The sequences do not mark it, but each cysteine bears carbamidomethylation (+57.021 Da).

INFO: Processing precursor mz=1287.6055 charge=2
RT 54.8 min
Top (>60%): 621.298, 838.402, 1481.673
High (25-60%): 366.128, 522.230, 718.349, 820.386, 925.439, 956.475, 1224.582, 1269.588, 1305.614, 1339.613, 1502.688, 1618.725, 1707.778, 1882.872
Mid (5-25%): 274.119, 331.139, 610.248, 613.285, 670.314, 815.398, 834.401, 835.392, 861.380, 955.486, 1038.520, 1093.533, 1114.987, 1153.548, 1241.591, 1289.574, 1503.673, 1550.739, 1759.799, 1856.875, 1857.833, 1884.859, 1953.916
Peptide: RSYDVPPPPMEPDHPFYSN[+0.9840]ISK
Probability: 55%
What each peak is: {"956.475": "y8", "1093.533": "y9 +H", "1305.614": "y11 +PD", "1759.799": "y15", "1856.875": "y16 +P", "1953.916": "y17 +P", "522.230": "b4", "621.298": "b5 +V", "718.349": "b6 +P", "815.398": "b7 +P", "1269.588": "b11", "1481.673": "b13 +PD", "1618.725": "b14 +H", "1241.591": "a11", "366.128": "int SYD", "610.248": "int PFYSN[+0.9840]"}

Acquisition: Derived from Homo sapiens. Enzyme used for proteolysis: trypsin. Fragment spectra were generated by HCD and measured on Q Exactive HF.